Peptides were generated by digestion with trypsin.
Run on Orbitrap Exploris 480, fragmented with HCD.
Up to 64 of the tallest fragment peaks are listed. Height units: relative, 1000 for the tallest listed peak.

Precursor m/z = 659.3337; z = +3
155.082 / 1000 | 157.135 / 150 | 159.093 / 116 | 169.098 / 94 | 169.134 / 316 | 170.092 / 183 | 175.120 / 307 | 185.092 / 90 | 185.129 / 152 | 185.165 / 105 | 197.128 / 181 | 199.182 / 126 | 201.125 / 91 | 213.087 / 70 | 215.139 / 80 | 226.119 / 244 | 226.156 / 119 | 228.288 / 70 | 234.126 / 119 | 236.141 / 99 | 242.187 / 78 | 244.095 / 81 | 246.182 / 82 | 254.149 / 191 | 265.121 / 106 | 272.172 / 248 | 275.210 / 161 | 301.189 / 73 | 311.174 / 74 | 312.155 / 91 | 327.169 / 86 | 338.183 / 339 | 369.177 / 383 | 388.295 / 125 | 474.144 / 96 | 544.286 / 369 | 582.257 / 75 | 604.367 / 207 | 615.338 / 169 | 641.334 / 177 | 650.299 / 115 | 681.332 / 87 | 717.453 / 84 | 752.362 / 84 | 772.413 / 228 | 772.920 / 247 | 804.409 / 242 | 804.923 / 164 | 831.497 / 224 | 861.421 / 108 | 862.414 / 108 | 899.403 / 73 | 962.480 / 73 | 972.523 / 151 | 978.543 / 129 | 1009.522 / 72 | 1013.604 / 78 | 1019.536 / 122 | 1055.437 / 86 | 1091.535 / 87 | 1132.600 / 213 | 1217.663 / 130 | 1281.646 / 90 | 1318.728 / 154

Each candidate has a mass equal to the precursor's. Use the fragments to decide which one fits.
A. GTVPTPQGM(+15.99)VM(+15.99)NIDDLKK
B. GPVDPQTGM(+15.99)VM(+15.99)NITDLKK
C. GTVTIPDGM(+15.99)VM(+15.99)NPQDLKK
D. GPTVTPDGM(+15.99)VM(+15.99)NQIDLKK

Option B. How many b and y ions match? 2 for A, 14 for B, 2 for C and 3 for D.

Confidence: firm
Fragment ions:
155.082 b2
226.156 a3
236.141 b3-H2O
254.149 b3
275.210 y2
312.155 internal-PVD
327.169 internal-PQT
369.177 b4
388.295 y3
604.367 y5
641.334 y11²⁺
717.453 y6
752.362 b8
772.413 y14-CH4SO²⁺
772.920 y14-CH4SO²⁺ 13C
804.409 y14²⁺
831.497 y7
899.403 b9
978.543 y8
1013.604 y9-CH4SO
1217.663 y11-CH4SO
1281.646 y11